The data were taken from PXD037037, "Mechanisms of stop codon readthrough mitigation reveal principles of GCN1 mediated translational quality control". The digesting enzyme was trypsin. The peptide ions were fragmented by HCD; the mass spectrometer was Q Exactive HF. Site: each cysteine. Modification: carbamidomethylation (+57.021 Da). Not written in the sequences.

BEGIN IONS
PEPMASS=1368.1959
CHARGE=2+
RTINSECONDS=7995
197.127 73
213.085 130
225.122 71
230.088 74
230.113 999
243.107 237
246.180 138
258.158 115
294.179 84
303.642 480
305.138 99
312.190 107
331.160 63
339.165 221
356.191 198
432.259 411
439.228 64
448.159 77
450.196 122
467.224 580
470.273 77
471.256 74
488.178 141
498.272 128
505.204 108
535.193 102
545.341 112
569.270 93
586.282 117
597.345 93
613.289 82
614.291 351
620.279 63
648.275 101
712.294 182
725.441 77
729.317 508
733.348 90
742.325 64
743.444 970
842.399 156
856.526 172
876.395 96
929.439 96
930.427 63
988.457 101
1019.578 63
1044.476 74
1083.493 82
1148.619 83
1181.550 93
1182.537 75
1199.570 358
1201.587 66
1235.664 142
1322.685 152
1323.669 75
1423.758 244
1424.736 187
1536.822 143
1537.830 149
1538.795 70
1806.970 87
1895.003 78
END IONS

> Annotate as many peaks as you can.
| m/z | ion |
|---|---|
| 246.180 | y2 +VK |
| 432.259 | y3 +W |
| 545.341 | y4 +L |
| 743.444 | y6 +PT |
| 856.526 | y7 +L |
| 1019.578 | y8 +Y |
| 1148.619 | y9 +E |
| 1235.664 | y10 +S |
| 1322.685 | y11 +S |
| 1423.758 | y12 +T |
| 1536.822 | y13 +I |
| 1806.970 | y16 +GNV |
| 225.122 | b2 +[Gln->pyro-Glu]-QI |
| 339.165 | b3 +N |
| 467.224 | b4 +Q |
| 614.291 | b5 +F |
| 729.317 | b6 +D |
| 842.399 | b7 +L |
| 929.439 | b8 +S |
| 1199.570 | b11 +GNV |
| 725.441 | y6-18 |
| 450.196 | b4-17 |
| 712.294 | b6-17 |
| 1181.550 | b11-18 |
| 1182.537 | b11-17 |
| 197.127 | a2 |
| 439.228 | a4 |
| 243.107 | int(NQ) |
| 294.179 | int(LPT-18) |
| 312.190 | int(LPT) |
| 356.191 | int(INQ) |
| 498.272 | int(PTLW) |
| 505.204 | int(NQFD) |
| 1537.830 | y13 M+1 |

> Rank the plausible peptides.
[Gln->pyro-Glu]-QINQFDLSGNVITSSEYLPTLWVK (almost certain)

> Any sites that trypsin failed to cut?
No.

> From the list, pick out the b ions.
b2, b3, b4, b5, b6, b7, b8 and b11.

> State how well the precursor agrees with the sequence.
The computed m/z is 1368.2000; the error is therefore -3.0 ppm.